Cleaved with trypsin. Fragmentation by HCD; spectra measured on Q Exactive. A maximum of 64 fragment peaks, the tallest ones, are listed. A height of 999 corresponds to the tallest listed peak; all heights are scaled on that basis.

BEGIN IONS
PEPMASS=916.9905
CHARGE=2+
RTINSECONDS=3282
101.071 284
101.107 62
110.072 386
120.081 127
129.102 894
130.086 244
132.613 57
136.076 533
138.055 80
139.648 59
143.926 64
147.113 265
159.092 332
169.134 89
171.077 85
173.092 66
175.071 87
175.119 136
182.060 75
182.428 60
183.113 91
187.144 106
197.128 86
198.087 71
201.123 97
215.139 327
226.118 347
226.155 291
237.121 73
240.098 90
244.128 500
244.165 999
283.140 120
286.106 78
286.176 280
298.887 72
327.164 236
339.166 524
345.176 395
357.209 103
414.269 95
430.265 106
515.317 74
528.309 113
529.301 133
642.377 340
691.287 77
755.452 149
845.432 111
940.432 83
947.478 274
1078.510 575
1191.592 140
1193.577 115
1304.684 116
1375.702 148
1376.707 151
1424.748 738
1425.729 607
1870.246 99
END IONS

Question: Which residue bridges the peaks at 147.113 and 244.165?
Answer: Subtraction gives 97.052, which matches the residue mass of proline (P) (97.053).

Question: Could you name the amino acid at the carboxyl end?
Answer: Lysine (K).

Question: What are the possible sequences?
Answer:
#1 DKTIALIMNSSGSTGLPK: confident, 99%

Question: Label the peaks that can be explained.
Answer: 101.107 Imm-K; 129.102 y1-18; 130.086 y1-17; 147.113 y1; 226.118 b2-18; 226.155 y2-18; 244.128 b2; 244.165 y2; 286.176 TIA internal; 327.164 b3-18; 345.176 b3; 414.269 y4; 515.317 y5; 529.301 b5; 642.377 b6; 755.452 b7; 947.478 y10; 1078.510 y11; 1191.592 y12; 1304.684 y13; 1375.702 y14; 1376.707 y14 isotope